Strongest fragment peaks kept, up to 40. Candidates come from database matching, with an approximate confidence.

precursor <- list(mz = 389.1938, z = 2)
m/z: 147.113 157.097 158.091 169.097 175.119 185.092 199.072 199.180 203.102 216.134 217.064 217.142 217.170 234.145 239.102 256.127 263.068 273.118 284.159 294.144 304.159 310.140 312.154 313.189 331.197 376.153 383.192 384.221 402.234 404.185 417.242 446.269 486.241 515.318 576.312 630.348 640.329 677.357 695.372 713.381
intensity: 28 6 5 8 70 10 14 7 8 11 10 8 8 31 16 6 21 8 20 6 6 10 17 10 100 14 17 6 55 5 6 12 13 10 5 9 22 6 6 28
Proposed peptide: M[+15.9949]DLAPSK
Conf.: very strong, 99%
Close rivals: n/a
Mods: oxidation on M1
Molecular formula: C32H56N8O12S
Monoisotopic mass: 776.3738 Da
Backbone bonds with an ion: 6 of 6
Measured neutral mass: 776.373 Da
What each peak is:
ion	m/z
y1	147.113
int. PS-CO	157.097
int. AP	169.097
int. PS	185.092
b2-CH4SO	199.072
y2-H2O	216.134
y2	234.145
int. APS	256.127
b2	263.068
b3-CH4SO	312.154
y3-H2O	313.189
y3	331.197
b3	376.153
b4-CH4SO	383.192
y4-H2O	384.221
y4	402.234
y5	515.318
y6	630.348

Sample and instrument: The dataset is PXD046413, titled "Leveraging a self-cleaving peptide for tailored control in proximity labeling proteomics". The specimen is from Homo sapiens. Recorded for this sample: material: cells; extract: streptavidin pull-down of biotinylated proteins. The proteins underwent trypsin digestion. MS/MS acquired on Q Exactive HF. Peaks come from MaxQuant's processed lists, in which most multiply charged fragments are given as 1+.